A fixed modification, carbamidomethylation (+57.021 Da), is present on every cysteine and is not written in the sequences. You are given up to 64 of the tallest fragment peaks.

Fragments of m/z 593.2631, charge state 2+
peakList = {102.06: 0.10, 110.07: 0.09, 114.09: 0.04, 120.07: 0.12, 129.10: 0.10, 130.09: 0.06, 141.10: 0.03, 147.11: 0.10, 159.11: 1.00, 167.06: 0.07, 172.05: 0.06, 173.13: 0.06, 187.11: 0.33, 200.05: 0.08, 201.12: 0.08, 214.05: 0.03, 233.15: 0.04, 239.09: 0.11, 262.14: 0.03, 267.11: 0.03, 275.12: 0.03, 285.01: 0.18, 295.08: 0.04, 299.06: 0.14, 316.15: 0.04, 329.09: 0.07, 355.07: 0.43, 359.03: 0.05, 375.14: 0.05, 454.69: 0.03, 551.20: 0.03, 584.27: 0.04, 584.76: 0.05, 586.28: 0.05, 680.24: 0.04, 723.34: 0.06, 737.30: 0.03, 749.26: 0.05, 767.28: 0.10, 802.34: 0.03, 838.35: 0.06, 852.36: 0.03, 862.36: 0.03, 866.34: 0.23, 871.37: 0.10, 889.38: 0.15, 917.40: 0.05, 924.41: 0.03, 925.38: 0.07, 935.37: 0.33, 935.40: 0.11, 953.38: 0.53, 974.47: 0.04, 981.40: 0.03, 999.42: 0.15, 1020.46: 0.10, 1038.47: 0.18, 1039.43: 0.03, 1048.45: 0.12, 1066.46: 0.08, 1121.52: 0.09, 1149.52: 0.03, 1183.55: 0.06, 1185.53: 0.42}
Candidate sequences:
1. SVEM(+15.99)HHESLT, probability 0.99
Chemical formula: C48H76N14O19S
Precursor error: -1.3 ppm
Specificity: one end was not made by the enzyme
Residues whose order the peaks leave open: S1-V2
Annotation: 102.06 is y(1)-18, 110.07 is imm H, 120.07 is y(1), 159.11 is a(2), 173.13 is int. SL-28, 187.11 is b(2), 201.12 is int. SL, 233.15 is y(2), 267.11 is int. HE, 275.12 is int. HH, 316.15 is b(3), 551.20 is int. EM(+15.99)HH, 586.28 is y(5), 723.34 is y(6), 737.30 is b(6), 802.34 is b(7)-64, 838.35 is a(7), 852.36 is y(7)-18, 866.34 is b(7), 889.38 is b(8)-64, 925.38 is a(8), 935.37 is b(8)-18, 953.38 is b(8), 981.40 is y(8)-18, 999.42 is y(8), 1038.47 is a(9), 1048.45 is b(9)-18, 1066.46 is b(9)

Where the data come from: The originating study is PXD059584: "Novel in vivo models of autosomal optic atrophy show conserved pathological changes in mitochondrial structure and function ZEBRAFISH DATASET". Sample species: Danio rerio. Experimental condition: material: larval heads. The protease used was trypsin. Mass spectrometer: Q Exactive. Fragment m/z values are singly charged equivalents where a charge could be assigned, and as recorded otherwise.